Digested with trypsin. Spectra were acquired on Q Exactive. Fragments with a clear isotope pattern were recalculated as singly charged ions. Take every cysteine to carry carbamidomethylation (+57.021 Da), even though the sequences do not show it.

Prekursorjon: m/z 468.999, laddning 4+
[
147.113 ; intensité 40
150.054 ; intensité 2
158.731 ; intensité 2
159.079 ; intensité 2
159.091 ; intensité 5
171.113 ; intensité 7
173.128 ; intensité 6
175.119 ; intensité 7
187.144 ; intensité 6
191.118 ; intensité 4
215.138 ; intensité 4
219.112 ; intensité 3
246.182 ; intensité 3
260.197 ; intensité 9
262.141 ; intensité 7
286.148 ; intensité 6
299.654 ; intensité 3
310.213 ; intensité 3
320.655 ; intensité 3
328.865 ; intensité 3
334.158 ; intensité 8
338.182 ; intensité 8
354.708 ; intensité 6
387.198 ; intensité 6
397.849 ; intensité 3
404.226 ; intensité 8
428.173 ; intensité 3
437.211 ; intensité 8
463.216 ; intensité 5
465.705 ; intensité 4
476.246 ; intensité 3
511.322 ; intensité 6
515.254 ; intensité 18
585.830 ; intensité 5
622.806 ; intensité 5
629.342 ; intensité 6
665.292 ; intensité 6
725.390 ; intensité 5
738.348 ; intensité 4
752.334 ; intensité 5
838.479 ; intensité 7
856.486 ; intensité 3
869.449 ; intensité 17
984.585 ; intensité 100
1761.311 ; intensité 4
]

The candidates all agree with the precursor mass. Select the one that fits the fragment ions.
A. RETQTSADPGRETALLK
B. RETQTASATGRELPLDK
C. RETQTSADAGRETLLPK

A: RETQTSADPGRETALLK. Ion matches (b and y): 10 for A, 6 for B and 8 for C.

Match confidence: firm
Labelled peaks:
147.113  y1
260.197  y2
187.144  y3^2
984.585  y9
328.865  y9^3
585.830  y11^2
629.342  y12^2
286.148  b2
387.198  b3
515.254  b4
299.654  b5-H2O^2